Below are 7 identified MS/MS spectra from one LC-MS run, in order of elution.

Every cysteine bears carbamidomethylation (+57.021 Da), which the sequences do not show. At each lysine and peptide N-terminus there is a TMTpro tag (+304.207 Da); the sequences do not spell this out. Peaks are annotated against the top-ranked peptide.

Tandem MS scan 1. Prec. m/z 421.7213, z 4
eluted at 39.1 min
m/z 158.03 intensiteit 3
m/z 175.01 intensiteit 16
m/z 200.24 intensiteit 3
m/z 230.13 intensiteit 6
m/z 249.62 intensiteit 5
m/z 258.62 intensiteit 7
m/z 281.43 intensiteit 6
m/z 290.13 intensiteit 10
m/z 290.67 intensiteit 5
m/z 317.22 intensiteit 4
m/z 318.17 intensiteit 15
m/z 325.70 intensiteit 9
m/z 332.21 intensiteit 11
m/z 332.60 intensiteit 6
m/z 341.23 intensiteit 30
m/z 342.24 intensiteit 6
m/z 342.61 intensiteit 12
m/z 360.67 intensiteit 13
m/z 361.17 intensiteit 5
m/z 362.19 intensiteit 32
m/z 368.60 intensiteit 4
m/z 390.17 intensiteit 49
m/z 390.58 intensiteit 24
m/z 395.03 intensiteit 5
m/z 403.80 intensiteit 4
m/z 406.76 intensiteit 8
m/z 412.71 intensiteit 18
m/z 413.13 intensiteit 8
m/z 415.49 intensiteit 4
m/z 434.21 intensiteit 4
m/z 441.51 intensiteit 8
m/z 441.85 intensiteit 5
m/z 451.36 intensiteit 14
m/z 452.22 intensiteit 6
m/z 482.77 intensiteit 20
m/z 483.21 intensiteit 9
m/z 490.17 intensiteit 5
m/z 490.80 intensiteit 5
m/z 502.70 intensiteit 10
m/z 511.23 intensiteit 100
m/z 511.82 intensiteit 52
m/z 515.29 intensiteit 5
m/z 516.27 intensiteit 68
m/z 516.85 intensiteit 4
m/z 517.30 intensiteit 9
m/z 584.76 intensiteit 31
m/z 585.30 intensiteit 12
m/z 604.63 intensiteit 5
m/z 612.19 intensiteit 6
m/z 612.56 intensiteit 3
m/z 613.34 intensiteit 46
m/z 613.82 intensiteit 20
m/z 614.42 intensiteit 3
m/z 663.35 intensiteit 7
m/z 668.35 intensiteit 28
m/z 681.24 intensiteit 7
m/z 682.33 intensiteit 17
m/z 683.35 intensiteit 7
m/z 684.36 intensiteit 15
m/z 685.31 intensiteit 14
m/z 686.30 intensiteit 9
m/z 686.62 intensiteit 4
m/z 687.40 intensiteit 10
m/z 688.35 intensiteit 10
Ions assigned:
175.01: y1
362.19: b1
390.17: y10+++
482.77: y8++
511.23: y9++
516.27: b3
584.76: y10++
613.34: y11++
663.35: b4
What it could be: {"GPGFGNNISHSHR": 0.99}
Precursor error: -0.1 ppm | Order not fixed by the main ion series: N6-H12

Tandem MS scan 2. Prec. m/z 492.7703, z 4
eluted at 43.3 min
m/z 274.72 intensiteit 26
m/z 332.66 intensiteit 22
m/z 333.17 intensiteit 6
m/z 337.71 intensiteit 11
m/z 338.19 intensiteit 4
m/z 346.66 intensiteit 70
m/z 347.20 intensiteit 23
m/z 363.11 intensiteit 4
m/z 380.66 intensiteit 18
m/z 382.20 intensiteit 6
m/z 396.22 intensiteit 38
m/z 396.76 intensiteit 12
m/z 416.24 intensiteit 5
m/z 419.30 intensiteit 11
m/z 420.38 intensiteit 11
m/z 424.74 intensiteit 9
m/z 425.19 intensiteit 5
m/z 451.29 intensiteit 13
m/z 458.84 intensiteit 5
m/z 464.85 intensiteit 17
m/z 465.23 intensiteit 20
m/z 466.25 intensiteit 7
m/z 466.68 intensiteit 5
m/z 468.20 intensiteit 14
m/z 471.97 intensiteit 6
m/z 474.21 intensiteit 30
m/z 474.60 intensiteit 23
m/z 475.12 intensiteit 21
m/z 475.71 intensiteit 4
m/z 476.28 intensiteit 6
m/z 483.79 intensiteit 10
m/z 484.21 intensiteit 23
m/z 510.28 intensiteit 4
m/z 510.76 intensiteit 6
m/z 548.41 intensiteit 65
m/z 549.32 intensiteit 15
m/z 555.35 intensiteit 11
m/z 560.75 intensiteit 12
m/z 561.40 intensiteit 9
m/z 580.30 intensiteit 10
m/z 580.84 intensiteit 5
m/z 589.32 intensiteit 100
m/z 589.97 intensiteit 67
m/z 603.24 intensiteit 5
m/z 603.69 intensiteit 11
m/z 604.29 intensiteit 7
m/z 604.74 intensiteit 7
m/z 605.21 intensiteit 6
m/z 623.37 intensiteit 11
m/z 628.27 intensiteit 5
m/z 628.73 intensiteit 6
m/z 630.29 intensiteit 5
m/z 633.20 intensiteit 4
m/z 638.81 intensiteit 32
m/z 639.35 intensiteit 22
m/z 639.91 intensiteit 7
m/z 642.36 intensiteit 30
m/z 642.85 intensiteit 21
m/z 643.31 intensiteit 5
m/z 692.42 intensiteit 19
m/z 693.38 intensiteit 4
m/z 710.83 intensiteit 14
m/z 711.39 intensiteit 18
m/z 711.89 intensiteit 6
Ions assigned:
346.66: b3++
396.22: b4++
424.74: b5++ or y4++
451.29: y1
468.20: b1
474.21: b10+++
510.28: y6++
548.41: y2
549.32: y2 M+1
555.35: b2
560.75: b8++ or y7++
589.32: y8++
638.81: y9++
642.36: b9++
692.42: b3
693.38: b3 M+1
710.83: b10++
What it could be: {"YSHVGTGNYHPK": 0.99}
Precursor error: +0.5 ppm | Order not fixed by the main ion series: G5-T6, G7-Y9

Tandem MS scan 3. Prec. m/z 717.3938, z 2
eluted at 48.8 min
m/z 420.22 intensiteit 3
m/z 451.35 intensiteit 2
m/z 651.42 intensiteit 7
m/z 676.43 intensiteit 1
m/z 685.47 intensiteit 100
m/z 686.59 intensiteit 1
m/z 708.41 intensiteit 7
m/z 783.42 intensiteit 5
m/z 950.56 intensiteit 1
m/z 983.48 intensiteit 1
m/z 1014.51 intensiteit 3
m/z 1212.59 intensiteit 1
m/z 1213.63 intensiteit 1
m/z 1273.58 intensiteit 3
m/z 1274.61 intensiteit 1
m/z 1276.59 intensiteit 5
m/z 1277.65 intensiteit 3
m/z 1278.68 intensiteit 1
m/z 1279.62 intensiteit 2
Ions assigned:
420.22: b1
451.35: y1
651.42: y3
708.41: p-H2O++
783.42: b4
983.48: b6
1014.51: y6
What it could be: {"DTM[Oxidation]DSLK": 0.90}
Precursor error: +0.1 ppm | Order not fixed by the main ion series: T2-D4, S5-L6

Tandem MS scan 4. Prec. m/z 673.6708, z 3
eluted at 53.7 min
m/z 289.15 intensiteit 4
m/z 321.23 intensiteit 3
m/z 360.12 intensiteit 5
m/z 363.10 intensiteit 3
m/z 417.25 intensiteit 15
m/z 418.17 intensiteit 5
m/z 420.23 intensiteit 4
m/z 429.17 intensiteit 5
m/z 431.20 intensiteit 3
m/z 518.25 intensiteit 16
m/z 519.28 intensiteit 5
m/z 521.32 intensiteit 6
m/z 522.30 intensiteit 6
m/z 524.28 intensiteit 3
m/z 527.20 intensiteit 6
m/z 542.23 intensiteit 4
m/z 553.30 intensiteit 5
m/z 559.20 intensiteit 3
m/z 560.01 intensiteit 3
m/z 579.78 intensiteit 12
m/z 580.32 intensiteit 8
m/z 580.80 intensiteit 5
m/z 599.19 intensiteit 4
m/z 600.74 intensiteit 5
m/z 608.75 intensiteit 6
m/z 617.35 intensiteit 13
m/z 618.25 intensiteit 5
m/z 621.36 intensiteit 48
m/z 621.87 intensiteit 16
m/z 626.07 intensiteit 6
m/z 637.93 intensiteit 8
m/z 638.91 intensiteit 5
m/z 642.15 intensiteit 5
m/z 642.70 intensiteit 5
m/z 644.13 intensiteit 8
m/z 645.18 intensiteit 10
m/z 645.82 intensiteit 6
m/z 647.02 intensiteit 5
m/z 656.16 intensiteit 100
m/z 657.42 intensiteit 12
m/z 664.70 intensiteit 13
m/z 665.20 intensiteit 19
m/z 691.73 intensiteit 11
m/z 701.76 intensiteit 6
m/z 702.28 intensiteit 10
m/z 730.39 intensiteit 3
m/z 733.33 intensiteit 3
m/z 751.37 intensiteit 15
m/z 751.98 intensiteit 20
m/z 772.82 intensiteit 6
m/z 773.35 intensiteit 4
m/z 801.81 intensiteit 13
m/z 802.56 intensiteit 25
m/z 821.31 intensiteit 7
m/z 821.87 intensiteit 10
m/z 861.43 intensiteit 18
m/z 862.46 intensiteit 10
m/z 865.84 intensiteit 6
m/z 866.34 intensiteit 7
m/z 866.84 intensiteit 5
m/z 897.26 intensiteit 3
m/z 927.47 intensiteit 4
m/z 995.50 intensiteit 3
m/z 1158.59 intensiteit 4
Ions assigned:
289.15: y3
360.12: y4
417.25: y5
418.17: y5 M+1
518.25: y6
519.28: y6 M+1
521.32: b2
579.78: y12++
617.35: y7
644.13: y13++
645.18: b9++
702.28: b10++
730.39: y8
733.33: b4
751.37: b11++
801.81: b12++
821.87: b13-H2O++ or b13-NH3++
861.43: b5
862.46: b5 M+1
1158.59: y12
What it could be: {"TDPDQPSDELVTGAGGR": 0.99}
Precursor error: +1.4 ppm | Order not fixed by the main ion series: T1-D2, P3-D4, P6-E9, G15-R17

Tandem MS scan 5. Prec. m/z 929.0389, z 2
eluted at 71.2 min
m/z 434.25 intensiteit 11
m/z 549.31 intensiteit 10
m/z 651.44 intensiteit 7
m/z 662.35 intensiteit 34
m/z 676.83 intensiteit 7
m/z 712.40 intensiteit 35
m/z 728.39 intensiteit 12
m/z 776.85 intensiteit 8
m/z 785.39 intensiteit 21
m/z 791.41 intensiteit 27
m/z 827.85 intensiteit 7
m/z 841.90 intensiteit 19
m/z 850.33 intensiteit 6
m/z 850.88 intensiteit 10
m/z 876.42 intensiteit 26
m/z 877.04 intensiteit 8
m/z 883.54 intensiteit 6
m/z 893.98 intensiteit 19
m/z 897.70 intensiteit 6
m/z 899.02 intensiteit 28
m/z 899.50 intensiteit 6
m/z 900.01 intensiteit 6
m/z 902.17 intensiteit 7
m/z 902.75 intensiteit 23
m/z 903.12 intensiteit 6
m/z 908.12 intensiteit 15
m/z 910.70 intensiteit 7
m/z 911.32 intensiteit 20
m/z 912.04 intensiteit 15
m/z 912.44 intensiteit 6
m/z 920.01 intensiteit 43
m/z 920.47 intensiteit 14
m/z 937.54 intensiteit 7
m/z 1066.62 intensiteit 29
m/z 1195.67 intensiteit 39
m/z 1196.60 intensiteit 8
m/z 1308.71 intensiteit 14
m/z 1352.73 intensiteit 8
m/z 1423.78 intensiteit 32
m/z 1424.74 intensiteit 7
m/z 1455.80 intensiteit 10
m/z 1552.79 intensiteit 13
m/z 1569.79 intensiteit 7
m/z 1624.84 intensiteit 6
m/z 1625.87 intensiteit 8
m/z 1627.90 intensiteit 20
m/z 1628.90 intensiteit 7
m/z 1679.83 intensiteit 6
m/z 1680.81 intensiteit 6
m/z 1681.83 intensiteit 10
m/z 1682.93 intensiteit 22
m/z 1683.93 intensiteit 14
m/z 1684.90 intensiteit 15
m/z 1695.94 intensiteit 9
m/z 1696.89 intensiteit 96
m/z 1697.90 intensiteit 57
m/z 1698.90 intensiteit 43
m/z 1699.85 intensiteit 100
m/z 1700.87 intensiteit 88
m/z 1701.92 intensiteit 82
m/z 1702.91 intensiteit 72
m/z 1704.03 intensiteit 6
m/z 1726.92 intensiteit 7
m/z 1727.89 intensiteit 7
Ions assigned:
434.25: b1
549.31: y4
662.35: y5
676.83: y8++
712.40: y9++
728.39: b7++
785.39: b8++
791.41: y6
841.90: b9++
920.01: p-H2O++
937.54: b3
1066.62: b4
1195.67: b5
1196.60: b5 M+1
1308.71: b6
1352.73: y8
1423.78: y9
1424.74: y9 M+1
1455.80: b7
1552.79: b8-NH3
1569.79: b8
1682.93: b9
1683.93: b9 M+1
What it could be: {"EAKEELFNLR": 0.99}
Precursor error: -1.1 ppm | Order not fixed by the main ion series: none

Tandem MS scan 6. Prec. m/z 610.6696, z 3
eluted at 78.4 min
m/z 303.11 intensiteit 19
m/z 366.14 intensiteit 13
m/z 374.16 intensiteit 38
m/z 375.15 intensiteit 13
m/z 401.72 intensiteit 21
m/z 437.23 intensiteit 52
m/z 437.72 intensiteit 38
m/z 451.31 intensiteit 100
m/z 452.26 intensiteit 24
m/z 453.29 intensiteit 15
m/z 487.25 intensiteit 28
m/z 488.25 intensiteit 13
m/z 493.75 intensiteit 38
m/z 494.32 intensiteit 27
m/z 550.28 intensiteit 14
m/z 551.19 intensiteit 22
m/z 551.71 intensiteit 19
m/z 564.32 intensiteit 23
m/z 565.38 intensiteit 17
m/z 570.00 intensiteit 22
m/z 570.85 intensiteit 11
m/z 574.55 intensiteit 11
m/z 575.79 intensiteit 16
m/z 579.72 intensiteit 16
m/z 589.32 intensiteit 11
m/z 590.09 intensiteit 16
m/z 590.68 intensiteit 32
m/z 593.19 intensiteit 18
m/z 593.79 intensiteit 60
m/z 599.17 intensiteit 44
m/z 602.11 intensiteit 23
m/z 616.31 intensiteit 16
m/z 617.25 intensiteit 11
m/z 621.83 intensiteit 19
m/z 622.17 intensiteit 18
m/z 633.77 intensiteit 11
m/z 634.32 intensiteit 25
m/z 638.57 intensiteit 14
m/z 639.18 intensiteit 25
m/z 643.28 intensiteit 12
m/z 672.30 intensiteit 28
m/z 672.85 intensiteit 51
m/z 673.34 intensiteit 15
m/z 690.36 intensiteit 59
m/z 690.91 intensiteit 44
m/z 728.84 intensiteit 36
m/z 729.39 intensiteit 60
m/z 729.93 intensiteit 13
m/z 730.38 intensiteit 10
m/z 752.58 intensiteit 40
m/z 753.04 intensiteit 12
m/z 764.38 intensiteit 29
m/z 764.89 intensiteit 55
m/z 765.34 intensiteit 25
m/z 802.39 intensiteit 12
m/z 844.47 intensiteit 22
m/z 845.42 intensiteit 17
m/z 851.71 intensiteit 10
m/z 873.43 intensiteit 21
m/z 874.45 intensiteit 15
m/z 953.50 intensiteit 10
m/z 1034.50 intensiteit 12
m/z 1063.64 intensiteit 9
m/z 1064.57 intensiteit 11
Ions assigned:
303.11: y2
374.16: y3
375.15: y3 M+1
487.25: y4
493.75: b7++
550.28: y10++
551.19: b8++
616.31: y5
634.32: b3
672.85: b10++
728.84: b11++
729.39: y6
764.89: b12++
802.39: b5
844.47: y7
873.43: b6
What it could be: {"DVDPAALDLELAQR": 0.90}
Precursor error: +0.8 ppm | Order not fixed by the main ion series: D1-D3, Q13-R14

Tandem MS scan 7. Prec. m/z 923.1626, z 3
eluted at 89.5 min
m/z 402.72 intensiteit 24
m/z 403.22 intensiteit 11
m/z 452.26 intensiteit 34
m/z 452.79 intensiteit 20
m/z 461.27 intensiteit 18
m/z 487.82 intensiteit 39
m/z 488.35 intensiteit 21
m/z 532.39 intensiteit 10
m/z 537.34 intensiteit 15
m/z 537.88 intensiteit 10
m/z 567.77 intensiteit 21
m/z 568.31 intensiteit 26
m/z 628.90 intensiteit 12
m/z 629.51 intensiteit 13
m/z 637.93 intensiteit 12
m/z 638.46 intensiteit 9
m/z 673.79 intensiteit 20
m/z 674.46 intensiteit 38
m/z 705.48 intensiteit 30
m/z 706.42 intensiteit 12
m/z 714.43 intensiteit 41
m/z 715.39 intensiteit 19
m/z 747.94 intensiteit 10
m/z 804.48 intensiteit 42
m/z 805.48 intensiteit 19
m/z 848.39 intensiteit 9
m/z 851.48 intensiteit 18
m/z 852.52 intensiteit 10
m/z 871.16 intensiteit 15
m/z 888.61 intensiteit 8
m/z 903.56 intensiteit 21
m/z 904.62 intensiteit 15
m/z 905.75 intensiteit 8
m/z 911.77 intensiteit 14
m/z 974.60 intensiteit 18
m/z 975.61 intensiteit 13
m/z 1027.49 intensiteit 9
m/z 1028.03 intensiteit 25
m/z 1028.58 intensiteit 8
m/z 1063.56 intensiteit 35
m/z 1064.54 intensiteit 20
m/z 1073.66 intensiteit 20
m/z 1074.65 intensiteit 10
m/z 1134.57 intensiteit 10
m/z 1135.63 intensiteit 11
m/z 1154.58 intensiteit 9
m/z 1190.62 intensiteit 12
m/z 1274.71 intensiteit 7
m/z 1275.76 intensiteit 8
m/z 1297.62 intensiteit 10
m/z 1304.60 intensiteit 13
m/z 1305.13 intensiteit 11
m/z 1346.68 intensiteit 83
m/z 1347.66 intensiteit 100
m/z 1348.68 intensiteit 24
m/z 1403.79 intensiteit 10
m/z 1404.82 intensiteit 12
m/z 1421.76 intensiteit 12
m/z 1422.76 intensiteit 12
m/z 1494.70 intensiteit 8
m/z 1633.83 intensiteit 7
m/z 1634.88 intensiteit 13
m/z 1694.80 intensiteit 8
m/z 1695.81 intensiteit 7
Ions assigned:
452.26: b6++
461.27: b2
487.82: b7++
532.39: y9++
567.77: y10++
673.79: y12++
705.48: b4
706.42: b4 M+1
714.43: y6
715.39: y6 M+1
804.48: b5
805.48: b5 M+1
848.39: y15++
851.48: y7
852.52: y7 M+1
888.61: y16-H2O++
903.56: b6
904.62: b6 M+1
974.60: b7
975.61: b7 M+1
1028.03: b17++
1063.56: y9
1064.54: y9 M+1
1073.66: b8
1074.65: b8 M+1
1134.57: y10
1154.58: y21++
1274.71: b10
1297.62: b22++
1346.68: y12
1403.79: b11-H2O
1404.82: b11-NH3
1421.76: b11
1422.76: b11 M+1
1633.83: b13
1694.80: y15
1695.81: y15 M+1
What it could be: {"GVPFVVAVNSFPDAPDHPVETLR": 0.99}
Precursor error: -0.2 ppm | Order not fixed by the main ion series: G1-V2, P3-F4, N9-S10, P12-D13, P15-D16, P18-L22

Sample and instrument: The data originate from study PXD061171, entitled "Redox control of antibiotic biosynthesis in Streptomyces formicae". The sample comes from Streptomyces formicae. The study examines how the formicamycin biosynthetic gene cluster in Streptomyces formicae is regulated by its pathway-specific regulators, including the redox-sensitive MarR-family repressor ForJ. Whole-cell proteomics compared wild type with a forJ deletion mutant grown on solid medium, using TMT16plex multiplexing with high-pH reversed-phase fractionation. Recorded for this sample: material: whole-cell biomass; medium: SFM agar; time: 5 days growth. Proteolysis was carried out with trypsin. Measured on Orbitrap Eclipse (CID). Fragments were measured at unit resolution, so match them within 0.5 m/z.